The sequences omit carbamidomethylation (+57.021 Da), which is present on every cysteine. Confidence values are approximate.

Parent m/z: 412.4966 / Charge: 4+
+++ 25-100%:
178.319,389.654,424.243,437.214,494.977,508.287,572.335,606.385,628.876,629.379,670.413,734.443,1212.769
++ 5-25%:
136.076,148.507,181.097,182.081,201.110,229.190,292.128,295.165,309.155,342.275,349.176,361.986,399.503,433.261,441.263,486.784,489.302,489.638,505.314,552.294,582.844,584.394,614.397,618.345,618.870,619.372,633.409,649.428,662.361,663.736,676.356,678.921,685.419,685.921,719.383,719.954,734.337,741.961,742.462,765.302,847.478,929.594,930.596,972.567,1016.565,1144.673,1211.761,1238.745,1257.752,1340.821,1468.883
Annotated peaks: c7++ = 424.243; c3 = 437.214; z11++ = 606.385; c10++ = 572.335; c13+++ = 494.977; z13++ = 734.443; c9++ = 508.287; c11++ iso1 = 629.379; z11+H = 1212.769; c11++ = 628.876; z12++ = 670.413; Imm-Y = 136.076; c6 = 719.383; y5 = 649.428; c12++ iso1 = 685.921; z13+H = 1468.883; c13++ iso1 = 742.462; c2 = 309.155; z5 = 633.409; c5 = 662.361; c12++ = 685.419; c7 = 847.478; z12+H = 1340.821; c13++ = 741.961; b2 = 292.128; b13+++ iso1 = 489.638; z11 = 1211.761; z8+H = 930.596; b13+++ = 489.302; c1 = 181.097; y2 = 295.165; y11++ = 614.397; z8 = 929.594; y1 = 182.081; z4 = 505.314
Match: YQQKPGKAPKLLIY
Assignment confidence: 0.99
PTMs: none
Calculated monoisotopic mass: 1645.9556 Da
Precursor error: +1.0 ppm
Measured neutral mass: 1645.957 Da

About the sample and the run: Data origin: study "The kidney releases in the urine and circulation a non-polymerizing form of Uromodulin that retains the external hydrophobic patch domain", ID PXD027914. Sample source (organism): Homo sapiens. The sample: method: Orbitrap Fusion Lumos, chymotrypsin digest, EThcD. Peptides were generated by digestion with chymotrypsin. For these spectra the fragmentation method was EThcD.